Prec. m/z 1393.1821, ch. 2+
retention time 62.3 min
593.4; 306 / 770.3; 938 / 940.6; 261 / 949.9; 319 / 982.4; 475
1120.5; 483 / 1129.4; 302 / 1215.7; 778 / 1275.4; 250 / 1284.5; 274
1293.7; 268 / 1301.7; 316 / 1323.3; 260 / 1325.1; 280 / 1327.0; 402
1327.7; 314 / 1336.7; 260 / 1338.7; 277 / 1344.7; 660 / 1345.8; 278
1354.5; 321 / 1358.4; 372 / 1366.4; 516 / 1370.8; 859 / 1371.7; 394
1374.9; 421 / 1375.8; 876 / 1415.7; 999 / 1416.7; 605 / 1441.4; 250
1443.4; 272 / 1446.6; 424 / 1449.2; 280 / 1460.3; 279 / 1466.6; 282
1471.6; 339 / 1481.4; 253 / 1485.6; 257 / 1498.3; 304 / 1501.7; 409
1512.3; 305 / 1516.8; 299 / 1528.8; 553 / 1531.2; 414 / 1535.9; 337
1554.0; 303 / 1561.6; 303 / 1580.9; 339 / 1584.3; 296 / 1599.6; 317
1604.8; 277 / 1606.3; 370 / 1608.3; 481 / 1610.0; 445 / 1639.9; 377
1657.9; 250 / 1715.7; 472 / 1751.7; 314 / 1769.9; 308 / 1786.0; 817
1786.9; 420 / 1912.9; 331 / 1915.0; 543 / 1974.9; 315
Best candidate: (ac)-AANTEQLTEEQIAEFKEAFALFDK 99%
PTMs: acetylation on the N-terminus
Monoisotopic mass: 2784.3494 Da
Error: +0.1 ppm
Organism: Chlamydomonas reinhardtii
Residues whose order the peaks leave open: A2-L7, F15-K16, A18-F19, A20-K24
Annotated peaks:
1415.7,y12
770.3,b7
1370.8,b12
1786.0,y15
1215.7,y10
1344.7,y11
1416.7,y12 isotope
1528.8,y13
1915.0,y16
982.4,b9-H2O
1786.9,y15 isotope
1371.7,b12 isotope
1974.9,b17
593.4,y5
1129.4,b10
1345.8,y11 isotope
940.6,y8
1336.7,y23 2+

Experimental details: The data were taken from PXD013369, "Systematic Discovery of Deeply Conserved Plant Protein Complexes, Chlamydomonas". The sample comes from Chlamydomonas reinhardtii. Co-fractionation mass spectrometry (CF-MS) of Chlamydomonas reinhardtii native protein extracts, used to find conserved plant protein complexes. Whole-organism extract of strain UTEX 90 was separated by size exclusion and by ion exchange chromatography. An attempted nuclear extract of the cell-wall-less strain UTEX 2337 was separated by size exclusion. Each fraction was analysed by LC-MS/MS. Sample details: run type: fraction series; material: whole cells; fraction: 50. enzyme=trypsin. The technique used to fragment the peptides was CID. Fragment m/z values are accurate only to about 0.5.